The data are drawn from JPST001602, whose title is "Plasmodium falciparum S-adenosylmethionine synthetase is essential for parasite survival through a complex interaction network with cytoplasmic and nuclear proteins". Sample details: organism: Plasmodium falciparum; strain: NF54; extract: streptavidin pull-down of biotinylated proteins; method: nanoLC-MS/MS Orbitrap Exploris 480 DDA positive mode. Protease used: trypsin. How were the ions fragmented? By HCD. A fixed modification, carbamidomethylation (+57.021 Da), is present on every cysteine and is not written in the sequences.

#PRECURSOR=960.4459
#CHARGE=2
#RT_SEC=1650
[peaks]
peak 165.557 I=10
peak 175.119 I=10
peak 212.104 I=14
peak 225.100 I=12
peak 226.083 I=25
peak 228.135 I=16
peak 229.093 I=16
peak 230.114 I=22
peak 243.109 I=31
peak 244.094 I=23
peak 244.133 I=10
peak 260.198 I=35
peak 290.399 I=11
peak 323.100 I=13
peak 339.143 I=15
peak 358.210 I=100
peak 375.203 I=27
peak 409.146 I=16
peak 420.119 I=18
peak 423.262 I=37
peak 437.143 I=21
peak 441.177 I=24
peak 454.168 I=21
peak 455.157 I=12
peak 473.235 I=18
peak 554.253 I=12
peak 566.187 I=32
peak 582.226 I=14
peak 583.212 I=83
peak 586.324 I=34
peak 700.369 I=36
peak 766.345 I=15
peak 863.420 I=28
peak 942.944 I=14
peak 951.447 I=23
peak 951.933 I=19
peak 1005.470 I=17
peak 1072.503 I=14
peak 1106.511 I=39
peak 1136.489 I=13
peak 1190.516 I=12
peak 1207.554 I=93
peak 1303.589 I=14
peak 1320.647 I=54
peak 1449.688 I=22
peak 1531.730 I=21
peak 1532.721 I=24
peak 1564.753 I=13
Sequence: QNNNEITNEYNYYIK
Match probability: 99%
Modifications: none
Monoisotopic mass: 1918.8697 Da
Precursor error: +3.9 ppm
Explained intensity: 58%
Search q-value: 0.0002
Precursor neutral mass: 1918.877 Da
Residues the ladder does not order: Q1-N2, N8-E9, I14-K15
Fragment matches: b2-H2O 225.100 | b2-NH3 226.083 | internal NN 229.093 | b2 243.109 | internal NE 244.094 | y2 260.198 | b3-H2O 339.143 | y3 423.262 | internal YNY 441.177 | b4-NH3 454.168 | b5-H2O 582.226 | b5-NH3 583.212 | y4 586.324 | y5 700.369 | y6 863.420 | parent-H2O(2+) 951.447 | parent-NH3(2+) 951.933 | y8 1106.511 | y9-NH3 1190.516 | y9 1207.554 | y10 1320.647 | y11 1449.688